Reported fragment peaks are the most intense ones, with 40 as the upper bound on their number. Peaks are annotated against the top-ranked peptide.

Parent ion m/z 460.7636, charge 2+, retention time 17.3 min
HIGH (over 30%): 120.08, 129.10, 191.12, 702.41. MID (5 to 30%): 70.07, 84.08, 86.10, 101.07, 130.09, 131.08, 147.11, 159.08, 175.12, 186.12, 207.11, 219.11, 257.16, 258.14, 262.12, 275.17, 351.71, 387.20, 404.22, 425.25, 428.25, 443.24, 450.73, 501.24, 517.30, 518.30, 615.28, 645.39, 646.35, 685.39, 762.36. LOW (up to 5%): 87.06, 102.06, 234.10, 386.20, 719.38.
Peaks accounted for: y1 147.11 | y2 275.17 | y3 404.22 | y4 517.30 | y5 645.39 | y6 702.41 | y6^2 351.71 | y7^2 425.25 | b2 219.11 | b6 646.35 | y1-18 129.10 | y1-17 130.09 | y2-18 257.16 | y2-17 258.14 | y3-18 386.20 | y6-17 685.39 | b4-17 387.20 | a2 191.12 | int(GK) 186.12 | int(GKLE) 428.25 | imm. K-17 84.08 | imm. L/I 86.10 | imm. Q 101.07 | imm. E 102.06 | imm. F 120.08
Matches: {"AFGKLEQK": "99%"}
Mass error: -0.1 ppm
Intensity explained: 79%
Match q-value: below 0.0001
From protein: Uncharacterized protein (100118565, A0A7M6UW47)
Taxon: Nasonia vitripennis
Precursor neutral mass: 919.513 Da
Stretches of unproven order: none

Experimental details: Source species: Nasonia vitripennis. Enzyme used for proteolysis: trypsin. Spectrometer: Q Exactive HF.